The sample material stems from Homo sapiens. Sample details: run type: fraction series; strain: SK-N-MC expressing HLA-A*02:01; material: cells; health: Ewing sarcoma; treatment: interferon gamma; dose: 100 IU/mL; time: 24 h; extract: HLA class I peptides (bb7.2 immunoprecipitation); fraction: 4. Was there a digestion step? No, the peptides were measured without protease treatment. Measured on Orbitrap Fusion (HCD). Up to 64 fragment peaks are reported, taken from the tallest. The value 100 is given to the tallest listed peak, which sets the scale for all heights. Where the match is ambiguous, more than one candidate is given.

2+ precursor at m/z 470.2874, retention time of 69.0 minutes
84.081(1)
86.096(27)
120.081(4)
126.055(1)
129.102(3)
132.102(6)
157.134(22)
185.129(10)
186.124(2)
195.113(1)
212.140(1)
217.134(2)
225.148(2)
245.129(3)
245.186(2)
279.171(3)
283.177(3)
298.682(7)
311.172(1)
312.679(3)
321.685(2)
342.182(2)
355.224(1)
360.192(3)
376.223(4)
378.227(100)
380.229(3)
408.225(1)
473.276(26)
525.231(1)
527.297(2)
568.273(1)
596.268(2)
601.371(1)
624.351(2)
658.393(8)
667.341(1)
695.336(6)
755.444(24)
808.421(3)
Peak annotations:
- 378.227: y(7)++
- 86.096: imm. L/I
- 473.276: y(4)
- 755.444: y(7)
- 157.134: a(2)
- 185.129: b(2)
- 658.393: y(6)
- 132.102: y(1)
- 376.223: y(3)
- 120.081: imm. F
- 245.129: int PF
- 380.229: int PGKP
- 283.177: int PGK
- 279.171: y(2)
- 217.134: int PF-CO
- 624.351: int PGKPPF
- 186.124: int GK
- 342.182: int PPF
- 225.148: b(5)-H2O++
- 84.081: imm. K-NH3
- 601.371: y(5)
- 195.113: int PP
Sequence: ALPGKPPFL
ID confidence: secure, 99%
Calculated monoisotopic mass: 938.5589 Da; Mass error: +1.4 ppm; Cleavages seen: 7 of 8; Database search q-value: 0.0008; Taxon: Homo sapiens; Order not fixed by the main ion series: A1-L2